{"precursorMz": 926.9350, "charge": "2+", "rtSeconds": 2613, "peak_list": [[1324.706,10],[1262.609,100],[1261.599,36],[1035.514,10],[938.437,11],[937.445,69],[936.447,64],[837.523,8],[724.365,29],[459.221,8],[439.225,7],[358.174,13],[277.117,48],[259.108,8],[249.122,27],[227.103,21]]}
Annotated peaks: 439.225 -> y3 | 724.365 -> y6 | 936.447 -> y8 | 1035.514 -> y9 | 1261.599 -> y11 | 277.117 -> b2 | 259.108 -> b2-H2O | 358.174 -> b3-H2O | 459.221 -> b4-H2O | 249.122 -> a2 | 227.103 -> int PE | 937.445 -> y8 M+1
Match: EFVTDPEVPDGVEYTR 0.90
Modifications: none; Theoretical neutral mass: 1851.8527 Da; Error: +1.5 ppm; Share of listed intensity explained: 73%; Cleavages seen: 6 of 15; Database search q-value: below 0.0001; Protein: Aromatic amino acid aminotransferase (pat, A0A9R0NQJ1); Residues: 189-204

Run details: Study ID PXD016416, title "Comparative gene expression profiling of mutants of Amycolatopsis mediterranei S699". The sample comes from Amycolatopsis mediterranei S699. Proteome profiling compares wild type Amycolatopsis mediterranei S699 with the mutant DCO#34, which produces 24-desmethylrifamycin B, at 42 h and 96 h of growth to study how rifamycin and its analog are made. A strain that does not produce the analog serves as negative control. Recorded for this sample: material: cells. Protease used: trypsin. Instrument used: Q Exactive.